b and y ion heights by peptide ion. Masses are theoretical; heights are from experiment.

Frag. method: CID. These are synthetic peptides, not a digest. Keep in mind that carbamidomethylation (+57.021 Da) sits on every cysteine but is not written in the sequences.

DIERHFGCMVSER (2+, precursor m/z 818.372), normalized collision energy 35
391.194 3 y3
399.698 2 b6++
490.262 2 y4
493.215 3 y8++
508.224 4 b8++
514.262 8 b4
561.745 5 y9++
573.745 2 b9++
621.302 4 y5
623.279 5 b10++
639.795 39 y10++
651.321 2 b5
666.795 2 b11++
704.316 5 y11++
731.316 5 b12++
760.858 100 y12++
781.333 6 y6
798.389 3 b6
838.355 10 y7
855.411 2 b7
985.423 14 y8
1015.441 1 b8
1122.482 25 y9
1146.482 2 b9
1245.550 5 b10
1461.625 12 b12

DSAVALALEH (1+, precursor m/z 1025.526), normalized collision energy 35
373.172 2 b4
398.203 23 y3
444.209 11 b5
469.241 30 y4
557.293 29 b6
582.325 26 y5
628.330 100 b7
653.362 28 y6
741.414 77 b8
752.430 12 y7
823.467 42 y8
870.457 86 b9
910.499 41 y9

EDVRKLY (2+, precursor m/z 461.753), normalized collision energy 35
182.081 9 y1
295.165 7 y2
314.674 5 b5++
339.719 100 y5++
371.216 20 b6++
397.232 11 y6++
423.260 5 y3
628.341 9 b5
678.430 7 y5
741.425 7 b6

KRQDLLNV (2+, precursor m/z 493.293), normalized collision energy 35
232.129 34 y2
264.648 1 b4++
285.203 5 b2
321.190 3 b5++
345.213 6 y3
377.732 31 b6++
413.262 13 b3
429.246 7 y7++
434.754 100 b7++
458.297 16 y4
528.289 39 b4
641.373 23 b5
701.383 2 y6
754.457 82 b6
857.484 7 y7
868.500 3 b7

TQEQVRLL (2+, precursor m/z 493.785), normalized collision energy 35
230.114 43 b2
245.186 10 y2
359.156 12 b3
371.696 14 b6++
401.287 42 y3
428.238 51 b7++
443.261 4 y7++
487.215 2 b4
500.355 18 y4
586.283 14 b5
628.414 28 y5
742.384 18 b6
757.457 100 y6
855.468 5 b7

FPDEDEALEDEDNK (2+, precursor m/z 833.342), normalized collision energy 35
245.128 6 b2
261.156 24 y2
360.155 18 b3
376.183 15 y3
431.693 1 y7++
489.198 22 b4
505.225 45 y4
531.733 3 y9++
604.225 61 b5
620.252 76 y5
653.768 3 y11++
711.281 1 y12++
733.268 75 b6
749.295 100 y6
804.305 28 b7
862.379 87 y7
917.389 36 b8
933.416 96 y8
1046.431 49 b9
1062.459 75 y9
1161.458 66 b10
1177.485 60 y10
1290.501 16 b11
1306.528 31 y11
1405.528 78 b12
1421.555 61 y12
1518.608 15 y13
1519.571 13 b13

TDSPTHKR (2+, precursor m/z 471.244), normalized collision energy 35
175.119 7 y1
217.082 5 b2
271.164 3 y4++
303.214 4 y2
304.114 3 b3
320.140 6 b6++
363.206 100 y6++
420.720 4 y7++
440.273 6 y3
541.320 3 y4
638.373 12 y5
639.273 6 b6
725.405 5 y6
767.368 4 b7

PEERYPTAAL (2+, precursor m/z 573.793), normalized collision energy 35
203.139 4 y2
227.103 5 b2
274.176 1 y3
356.145 3 b3
386.685 1 b6++
437.209 16 b7++
472.277 38 y5
508.246 100 b9++
512.246 4 b4
635.340 2 y6
675.310 9 b5
772.362 1 b6
791.441 3 y7
873.410 5 b7
920.484 7 y8
944.447 13 b8
1015.484 8 b9
1049.526 2 y9

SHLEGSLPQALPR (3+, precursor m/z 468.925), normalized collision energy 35
272.172 5 y2
341.206 100 y6++
362.685 3 b7++
385.256 7 y3
397.748 3 y7++
411.211 4 b8++
441.264 3 y8++
456.293 14 y4
510.759 11 b10++
567.301 6 b11++
584.352 5 y5
611.278 3 b6
681.404 7 y6
724.362 37 b7

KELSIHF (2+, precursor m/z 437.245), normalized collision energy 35
166.086 9 y1
258.145 1 b2
303.145 14 y2
308.676 2 y5++
354.706 100 b6++
371.229 21 b3
373.198 1 y6++
416.229 2 y3
503.261 6 y4
571.345 29 b5
616.345 27 y5
708.404 10 b6
745.388 41 y6

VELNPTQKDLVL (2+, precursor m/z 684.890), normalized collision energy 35
229.118 3 b2
231.170 3 y2
342.202 2 b3
456.245 18 b4
457.271 2 y8++
513.267 6 b9++
514.293 2 y9++
553.298 2 b5
569.809 55 b10++
570.835 22 y10++
587.376 2 y5
619.343 100 b11++
782.404 17 b7
910.499 1 b8
913.535 9 y8
1025.526 2 b9
1027.578 3 y9
1138.610 24 b10
1140.662 1 y10
1237.679 1 b11